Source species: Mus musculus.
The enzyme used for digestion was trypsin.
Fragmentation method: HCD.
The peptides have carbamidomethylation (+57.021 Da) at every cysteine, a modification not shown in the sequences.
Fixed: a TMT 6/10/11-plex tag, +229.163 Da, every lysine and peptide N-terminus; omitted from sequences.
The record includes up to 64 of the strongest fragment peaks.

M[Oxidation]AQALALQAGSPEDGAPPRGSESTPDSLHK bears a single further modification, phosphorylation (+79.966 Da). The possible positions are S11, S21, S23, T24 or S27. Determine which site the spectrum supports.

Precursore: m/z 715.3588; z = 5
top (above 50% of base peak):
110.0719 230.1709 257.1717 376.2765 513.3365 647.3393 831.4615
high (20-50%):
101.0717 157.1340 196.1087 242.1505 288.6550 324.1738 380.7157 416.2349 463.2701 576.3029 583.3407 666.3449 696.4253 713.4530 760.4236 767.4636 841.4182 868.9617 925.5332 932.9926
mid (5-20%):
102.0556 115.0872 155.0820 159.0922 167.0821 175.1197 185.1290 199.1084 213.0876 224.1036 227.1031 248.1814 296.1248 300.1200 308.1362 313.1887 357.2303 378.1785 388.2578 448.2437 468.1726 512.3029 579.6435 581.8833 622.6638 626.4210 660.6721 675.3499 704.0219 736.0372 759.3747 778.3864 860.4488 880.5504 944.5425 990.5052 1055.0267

The fragment evidence, y14(2+) at 868.9617, y16(2+) at 932.9926 and y17(2+) at 990.5052, agrees with S11 but not with S21. Evidence: y14(2+) at 868.9617, y16(2+) at 932.9926 and y17(2+) at 990.5052. Fits S11. Does not fit S23. With the modification on S11 there is a fit to y14(2+) at 868.9617, y16(2+) at 932.9926 and y17(2+) at 990.5052; with it on T24 there is not. The answer is S11, corresponding to M[Oxidation]AQALALQAGS[Phospho]PEDGAPPRGSESTPDSLHK.

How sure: 0.99
What each peak is: 101.0717: immonium Q, 102.0556: immonium E, 110.0719: immonium H, 157.1340: internal AL-CO, 185.1290: internal AL, 199.1084: internal TP, 213.0876: internal PD, 227.1031: internal PE, 230.1709: tag ion, 242.1505: internal LQ, 257.1717: y2(2+), 300.1200: internal PDS, 313.1887: internal QAL, 357.2303: y4(2+), 376.2765: y1, 448.2437: b2, 463.2701: y6(2+), 512.3029: b3-CH4SO, 513.3365: y2, 576.3029: b3, 579.6435: y14(3+), 583.3407: b4-CH4SO, 626.4210: y3, 647.3393: b4, 660.6721: y17(3+), 696.4253: y4-NH3, 713.4530: y4, 736.0372: y19(3+), 760.4236: b5, 767.4636: b6-CH4SO, 831.4615: b6, 860.4488: y14-NH3(2+), 868.9617: y14(2+), 880.5504: b7-CH4SO, 925.5332: y6, 932.9926: y16(2+), 944.5425: b7, 990.5052: y17(2+), 1055.0267: y18(2+)